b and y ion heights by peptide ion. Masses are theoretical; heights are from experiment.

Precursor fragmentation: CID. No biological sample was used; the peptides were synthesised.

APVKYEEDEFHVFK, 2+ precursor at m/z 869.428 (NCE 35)
268.166 6 b3
294.181 11 y2
393.250 9 y3
396.261 12 b4
461.227 1 y7++
466.722 1 b8++
530.309 14 y4
531.243 4 b9++
559.324 10 b5
590.269 1 y9++
604.777 1 b10++
671.801 5 y10++
673.307 37 b11++
677.377 22 y5
688.366 15 b6
722.841 52 b12++
735.849 78 y11++
785.383 22 y12++
796.375 62 b13++
806.420 43 y6
817.409 18 b7
833.909 27 y13++
921.446 24 y7
932.436 34 b8
1050.489 30 y8
1061.479 17 b9
1179.532 53 y9
1208.547 21 b10
1342.595 100 y10
1345.606 21 b11
1444.674 42 b12
1470.690 18 y11
1569.758 8 y12
1591.743 3 b13
1666.811 1 y13

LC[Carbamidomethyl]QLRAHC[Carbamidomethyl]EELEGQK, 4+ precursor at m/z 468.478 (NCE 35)
138.089 1 y2++
147.113 3 y1
166.600 1 y3++
231.121 1 y4++
274.122 7 b2
275.171 2 y2
287.663 6 y5++
332.193 30 y3
336.187 2 b5++
347.169 8 b8+++
352.185 1 y6++
377.170 1 y9+++
390.183 39 b9+++
400.849 1 y10+++
402.181 3 b3
416.706 1 y7++
440.235 27 b7++
452.882 3 y11+++
461.235 39 y4
470.892 1 b11+++
490.577 4 y12+++
496.721 25 y8++
515.265 2 b4
520.250 6 b8++
533.263 24 y13+++
565.251 2 y9++
574.320 33 y5
575.600 13 b14+++
584.771 14 b9++
600.769 1 y10++
649.292 100 b10++
671.366 2 b5
678.820 1 y11++
703.362 16 y6
705.834 34 b11++
735.362 2 y12++
742.403 3 b6
770.356 11 b12++
798.867 7 b13++
799.391 7 y13++
832.405 3 y7
879.406 2 y14++
879.462 2 b7
992.435 1 y8
1039.492 1 b8
1168.535 1 b9

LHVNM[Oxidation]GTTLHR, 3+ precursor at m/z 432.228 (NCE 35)
126.079 1 b2++
156.593 3 y2++
175.119 12 y1
213.135 3 y3++
251.150 89 b2
263.658 10 y4++
306.152 10 b5++
312.178 28 y2
314.182 5 y5++
334.663 6 b6++
342.693 3 y6++
350.219 17 b3
385.187 25 b7++
416.211 6 y7++
425.262 29 y3
464.262 22 b4
473.232 28 y8++
492.253 4 b9++
522.766 100 y9++
526.310 61 y4
560.782 6 b10++
591.296 18 y10++
611.297 4 b5
627.357 9 y5
668.318 7 b6
684.379 7 y6
769.366 3 b7
831.414 1 y7
870.414 4 b8
945.457 1 y8
983.498 1 b9

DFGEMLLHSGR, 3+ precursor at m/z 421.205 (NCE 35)
160.090 1 y3++
175.119 1 y1
228.619 1 y4++
232.140 1 y2
263.103 13 b2
285.161 2 y5++
319.172 1 y3
320.124 2 b3
341.703 3 y6++
407.224 6 y7++
449.167 1 b4
456.231 1 y4
471.745 5 y8++
472.221 5 b8++
500.256 100 y9++
515.737 1 b9++
544.247 1 b10++
569.315 1 y5
580.207 1 b5
682.399 1 y6
693.291 1 b6
806.375 1 b7
813.440 1 y7

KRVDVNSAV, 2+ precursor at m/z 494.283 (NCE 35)
189.123 3 y2
250.153 1 b4++
276.155 2 y3
285.203 3 b2
299.687 1 b5++
356.709 6 b6++
384.272 5 b3
390.198 2 y4
400.225 13 b7++
430.235 1 y8++
435.743 100 b8++
499.299 5 b4
598.367 9 b5
604.294 1 y6
703.362 1 y7
712.410 14 b6
799.442 6 b7
859.463 2 y8
870.479 4 b8

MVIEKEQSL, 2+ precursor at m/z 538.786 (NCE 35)
219.134 7 y2
231.116 35 b2
301.173 1 b5++
344.200 9 b3
347.193 1 y3
367.190 1 y6++
423.732 34 y7++
429.723 2 b7++
473.239 35 b8++
473.243 35 b4
473.266 35 y8++
476.235 1 y4
601.338 2 b5
604.330 12 y5
730.380 3 b6
733.373 32 y6
846.457 100 y7
858.439 14 b7
945.471 8 b8
945.525 8 y8

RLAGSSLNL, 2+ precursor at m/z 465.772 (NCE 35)
132.102 1 y1
199.629 1 b4++
243.145 1 b5++
246.145 34 y2
270.192 5 b2
286.661 1 b6++
341.230 6 b3
343.203 16 b7++
359.229 4 y3
398.251 2 b4
400.225 100 b8++
446.261 7 y4
485.283 13 b5
533.293 1 y5
572.315 17 b6
590.314 3 y6
661.352 3 y7
685.399 71 b7
799.442 43 b8